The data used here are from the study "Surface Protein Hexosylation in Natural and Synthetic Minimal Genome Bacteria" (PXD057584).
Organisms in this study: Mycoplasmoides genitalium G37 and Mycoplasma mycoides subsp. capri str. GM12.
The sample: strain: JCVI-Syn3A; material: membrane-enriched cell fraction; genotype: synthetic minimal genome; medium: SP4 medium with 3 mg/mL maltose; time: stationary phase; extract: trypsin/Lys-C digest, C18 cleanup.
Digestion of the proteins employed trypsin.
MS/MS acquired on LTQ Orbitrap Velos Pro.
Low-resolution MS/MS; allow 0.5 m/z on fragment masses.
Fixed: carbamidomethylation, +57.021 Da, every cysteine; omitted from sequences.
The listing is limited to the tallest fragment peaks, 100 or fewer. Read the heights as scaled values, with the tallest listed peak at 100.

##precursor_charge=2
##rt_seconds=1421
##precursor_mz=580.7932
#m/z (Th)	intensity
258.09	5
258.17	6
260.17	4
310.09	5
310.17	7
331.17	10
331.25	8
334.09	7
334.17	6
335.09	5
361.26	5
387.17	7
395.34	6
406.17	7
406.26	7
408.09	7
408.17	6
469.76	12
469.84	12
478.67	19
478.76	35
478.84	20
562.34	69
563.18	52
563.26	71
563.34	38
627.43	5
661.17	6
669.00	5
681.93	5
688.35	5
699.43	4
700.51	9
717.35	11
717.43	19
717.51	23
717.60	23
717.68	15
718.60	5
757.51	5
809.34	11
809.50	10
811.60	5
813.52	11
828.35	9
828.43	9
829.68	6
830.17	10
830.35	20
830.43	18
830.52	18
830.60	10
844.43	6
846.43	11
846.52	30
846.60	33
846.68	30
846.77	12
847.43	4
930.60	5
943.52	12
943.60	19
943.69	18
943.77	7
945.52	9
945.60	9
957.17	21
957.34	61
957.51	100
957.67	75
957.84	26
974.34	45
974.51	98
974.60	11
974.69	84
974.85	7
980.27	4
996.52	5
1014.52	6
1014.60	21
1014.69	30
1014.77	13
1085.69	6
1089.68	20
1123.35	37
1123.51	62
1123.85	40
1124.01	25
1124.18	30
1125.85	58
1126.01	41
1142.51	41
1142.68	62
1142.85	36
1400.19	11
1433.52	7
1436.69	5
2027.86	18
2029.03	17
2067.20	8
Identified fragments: y3 = 331.17 | y8-H2O 2+ = 478.84 | y6-H2O = 699.43 | y6-NH3 = 700.51 | y6 = 717.60 | b7-NH3 = 813.52 | y7-NH3 = 829.68 | b7 = 830.35 | y7 = 846.60 | b8 = 943.60 | y8 = 974.51 | b9-H2O = 996.52 | b9 = 1014.69 | y9 = 1089.68
Rank 1: ADQEEKELAK (0.90)
Calculated mass: 1159.5721 Da
Matched intensity: 15%
Backbone bonds with an ion: 7 of 9
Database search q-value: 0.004
Order not shown by the fragments: E5-E7